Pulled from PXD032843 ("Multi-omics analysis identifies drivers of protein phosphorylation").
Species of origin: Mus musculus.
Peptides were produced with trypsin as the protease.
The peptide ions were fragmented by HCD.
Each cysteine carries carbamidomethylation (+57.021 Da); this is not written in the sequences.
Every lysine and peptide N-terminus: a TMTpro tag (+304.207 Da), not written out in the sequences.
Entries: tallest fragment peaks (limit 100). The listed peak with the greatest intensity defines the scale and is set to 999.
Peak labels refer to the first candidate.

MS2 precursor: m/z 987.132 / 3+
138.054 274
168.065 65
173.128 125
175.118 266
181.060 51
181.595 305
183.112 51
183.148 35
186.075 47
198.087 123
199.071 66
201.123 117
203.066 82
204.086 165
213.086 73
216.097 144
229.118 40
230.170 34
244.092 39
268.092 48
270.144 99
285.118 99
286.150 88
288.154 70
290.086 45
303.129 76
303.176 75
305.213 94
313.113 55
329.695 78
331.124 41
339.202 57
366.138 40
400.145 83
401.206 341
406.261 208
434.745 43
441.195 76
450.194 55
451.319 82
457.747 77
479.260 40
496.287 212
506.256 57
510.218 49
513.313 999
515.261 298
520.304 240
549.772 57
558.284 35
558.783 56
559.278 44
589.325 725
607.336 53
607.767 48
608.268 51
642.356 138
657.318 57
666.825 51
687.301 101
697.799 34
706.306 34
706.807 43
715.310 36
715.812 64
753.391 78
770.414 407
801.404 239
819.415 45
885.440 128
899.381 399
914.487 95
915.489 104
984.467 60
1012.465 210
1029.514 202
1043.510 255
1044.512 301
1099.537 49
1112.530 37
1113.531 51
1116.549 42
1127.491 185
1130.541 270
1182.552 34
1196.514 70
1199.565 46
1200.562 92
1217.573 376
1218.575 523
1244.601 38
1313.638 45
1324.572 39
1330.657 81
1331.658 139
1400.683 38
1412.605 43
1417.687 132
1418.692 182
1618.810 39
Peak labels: 175.118: y1, 303.176: y2, 513.313: y4, 642.356: y5, 770.414: y6, 885.440: y7, 1043.510: y9, 1130.541: y10, 1217.573: y11, 1330.657: y12, 1417.687: y13, 406.261: b1, 520.304: b2, 687.301: b3, 899.381: b5, 1012.465: b6, 1127.491: b7, 286.150: y2-NH3, 496.287: y4-NH3, 753.391: y6-NH3, 1112.530: y10-H2O, 1199.565: y11-H2O, 1313.638: y12-NH3, 657.318: y12-NH3 2+, 589.325: b3-H3PO4, 801.404: b5-H3PO4, 914.487: b6-H3PO4, 1029.514: b7-H3PO4, 1116.549: b8-H3PO4, 1196.514: b8-H2O, 1244.601: b9-H3PO4, 1324.572: b9-H2O, 984.467: a6, 173.128: internal SL-CO, 183.112: internal SL-H2O, 198.087: internal SQ-H2O, 201.123: internal SL, 203.066: internal DS, 213.086: internal PD, 216.097: internal SQ, 229.118: internal DL, 244.092: internal DQ, 270.144: internal SLS-H2O, 285.118: internal SQS-H2O, 288.154: internal SLS, 303.129: internal SQS, 313.113: internal DSQ-H2O, 331.124: internal DSQ, 339.202: internal PLQ, 441.195: internal PDLD, 305.213: tag ion, 915.489: b6-H3PO4 M+1, 1044.512: y9 M+1, 1113.531: y10-H2O M+1, 1218.575: y11 M+1, 1418.692: y13 M+1
Proposed sequence: TNS[+79.9663]PDLDSQSLSLSSGTDQEPLQR [99%]
Mods: phosphorylation on S3
Theoretical neutral mass: 2958.3780 Da
Backbone bonds with an ion: 17 of 23
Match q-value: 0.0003
Protein match: Actin-binding LIM protein 2 (Ablim2, Q8BL65)
Order taken from the database: P4-D5, S8-L11, G16-T17, P21-L22